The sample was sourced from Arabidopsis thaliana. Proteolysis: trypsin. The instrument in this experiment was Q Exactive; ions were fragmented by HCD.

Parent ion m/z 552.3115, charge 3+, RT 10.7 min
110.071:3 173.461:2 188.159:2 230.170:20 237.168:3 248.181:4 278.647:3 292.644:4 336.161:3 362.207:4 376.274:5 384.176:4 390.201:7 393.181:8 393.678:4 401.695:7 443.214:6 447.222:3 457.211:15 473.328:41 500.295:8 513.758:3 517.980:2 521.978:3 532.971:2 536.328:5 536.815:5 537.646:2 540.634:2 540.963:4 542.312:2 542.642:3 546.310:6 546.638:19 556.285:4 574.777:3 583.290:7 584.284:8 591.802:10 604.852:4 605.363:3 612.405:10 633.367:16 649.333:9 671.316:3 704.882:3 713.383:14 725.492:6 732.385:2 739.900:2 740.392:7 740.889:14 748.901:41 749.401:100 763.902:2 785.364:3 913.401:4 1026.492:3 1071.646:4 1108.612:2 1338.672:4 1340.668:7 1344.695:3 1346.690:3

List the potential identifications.
(tmt)-C(cam)GHSNQLRPK(tmt)
Probability: 99%
Other candidates: -

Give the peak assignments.
376.274 y1 +K(tmt), 473.328 y2 +P, 237.168 y2^2+, 1071.646 y7, 536.328 y7^2+, 604.852 y8^2+ +H, 633.367 y9^2+ +G, 390.201 b1 +(tmt)-C(cam), 447.222 b2 +G, 584.284 b3 +H, 292.644 b3^2+, 671.316 b4 +S, 336.161 b4^2+, 785.364 b5 +N, 393.181 b5^2+, 913.401 b6 +Q, 457.211 b6^2+, 1026.492 b7 +L, 513.758 b7^2+, 591.802 b8^2+ +R, 612.405 y3-NH3, 725.492 y4-NH3, 384.176 b5-H2O^2+, 583.290 b8-NH3^2+, 362.207 a1, 556.285 a3, 546.310 prec-H2O^3+, 546.638 prec-NH3^3+, 110.071 H immonium, 230.170 intact tag

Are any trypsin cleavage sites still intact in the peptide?
Missed sites: 0.